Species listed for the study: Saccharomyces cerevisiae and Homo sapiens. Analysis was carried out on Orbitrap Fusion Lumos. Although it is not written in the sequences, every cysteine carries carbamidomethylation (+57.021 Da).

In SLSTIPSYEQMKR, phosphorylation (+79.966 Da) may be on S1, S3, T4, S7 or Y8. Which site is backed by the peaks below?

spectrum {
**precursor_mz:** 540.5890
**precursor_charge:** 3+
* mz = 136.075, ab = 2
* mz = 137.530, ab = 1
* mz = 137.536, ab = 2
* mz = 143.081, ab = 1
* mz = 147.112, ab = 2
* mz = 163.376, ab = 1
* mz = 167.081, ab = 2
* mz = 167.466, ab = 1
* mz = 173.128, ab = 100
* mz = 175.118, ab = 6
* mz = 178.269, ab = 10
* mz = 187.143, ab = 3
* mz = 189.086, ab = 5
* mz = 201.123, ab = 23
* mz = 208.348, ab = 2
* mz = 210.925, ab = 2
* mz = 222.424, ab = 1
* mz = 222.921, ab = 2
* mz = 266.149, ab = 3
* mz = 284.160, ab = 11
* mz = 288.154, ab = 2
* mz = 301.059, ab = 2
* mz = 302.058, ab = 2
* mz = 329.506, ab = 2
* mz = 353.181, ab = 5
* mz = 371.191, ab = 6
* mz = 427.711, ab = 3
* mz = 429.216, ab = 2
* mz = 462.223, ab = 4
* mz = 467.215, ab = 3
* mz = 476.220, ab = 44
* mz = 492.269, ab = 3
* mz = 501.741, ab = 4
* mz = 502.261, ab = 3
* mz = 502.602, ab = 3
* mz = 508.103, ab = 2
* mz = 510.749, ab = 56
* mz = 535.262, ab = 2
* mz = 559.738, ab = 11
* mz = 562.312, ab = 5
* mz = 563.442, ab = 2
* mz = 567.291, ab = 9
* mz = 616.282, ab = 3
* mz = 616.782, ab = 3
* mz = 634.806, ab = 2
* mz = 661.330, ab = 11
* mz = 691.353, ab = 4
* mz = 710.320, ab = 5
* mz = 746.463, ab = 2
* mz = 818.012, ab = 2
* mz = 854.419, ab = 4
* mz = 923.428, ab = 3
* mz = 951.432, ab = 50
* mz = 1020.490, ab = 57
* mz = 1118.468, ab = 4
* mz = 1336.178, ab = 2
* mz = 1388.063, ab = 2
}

The site turns out to be S7: SLSTIPS[+79.9663]YEQMKR. Judged by y6^2 at 427.711 and y6 at 854.419, the fit is to S7 and not to Y8. Judged by y8^2 at 559.738, y9^2 at 616.282 and y8 at 1118.468, the fit is to S7 and not to T4. The fragment evidence, y8^2 at 559.738, y9^2 at 616.282 and y8 at 1118.468, agrees with S7 but not with S3.

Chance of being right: 0.99
Assignments:
173.128 → a2
1020.490 → y8-H3PO4
510.749 → y8-H3PO4^2
201.123 → b2
661.330 → y11-H3PO4^2
559.738 → y8^2
567.291 → y9-H3PO4^2
175.118 → y1
371.191 → b4-H2O
562.312 → y4
189.086 → int ST
710.320 → y11^2
691.353 → y5
1118.468 → y8
462.223 → y7-H3PO4^2
854.419 → y6
616.782 → y9^2 13C
616.282 → y9^2
427.711 → y6^2
288.154 → b3
136.075 → imm(Y)